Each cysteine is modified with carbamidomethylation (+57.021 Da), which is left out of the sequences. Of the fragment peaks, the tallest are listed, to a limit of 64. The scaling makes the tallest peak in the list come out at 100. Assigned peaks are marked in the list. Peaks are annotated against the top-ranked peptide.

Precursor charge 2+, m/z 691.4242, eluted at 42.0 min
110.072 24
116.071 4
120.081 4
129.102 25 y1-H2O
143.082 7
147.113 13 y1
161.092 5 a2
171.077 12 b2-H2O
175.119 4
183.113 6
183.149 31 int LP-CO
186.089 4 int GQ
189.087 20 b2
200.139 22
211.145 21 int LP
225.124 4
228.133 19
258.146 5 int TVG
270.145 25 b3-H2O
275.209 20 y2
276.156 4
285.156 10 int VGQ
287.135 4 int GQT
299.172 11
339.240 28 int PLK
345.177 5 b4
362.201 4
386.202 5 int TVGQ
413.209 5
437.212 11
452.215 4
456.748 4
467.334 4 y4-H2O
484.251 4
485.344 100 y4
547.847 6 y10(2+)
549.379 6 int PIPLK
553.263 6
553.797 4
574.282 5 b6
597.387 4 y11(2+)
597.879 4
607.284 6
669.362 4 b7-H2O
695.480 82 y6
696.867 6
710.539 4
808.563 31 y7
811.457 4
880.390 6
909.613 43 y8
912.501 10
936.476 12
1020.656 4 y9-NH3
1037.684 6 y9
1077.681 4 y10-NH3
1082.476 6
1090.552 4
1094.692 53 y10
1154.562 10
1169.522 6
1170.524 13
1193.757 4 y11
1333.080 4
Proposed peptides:
  STVGQTLPIPLKK - 0.99
Theoretical neutral mass: 1380.8341 Da
Share of listed intensity explained: 71%
Source protein: Glucokinase regulatory protein (GCKR, Q14397)
Position in protein: 439-451
Taxon: Homo sapiens
Order not fixed by the main ion series: S1-T2, P8-I9, P10-L11

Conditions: The sample derives from Homo sapiens. MS/MS fragmentation: HCD.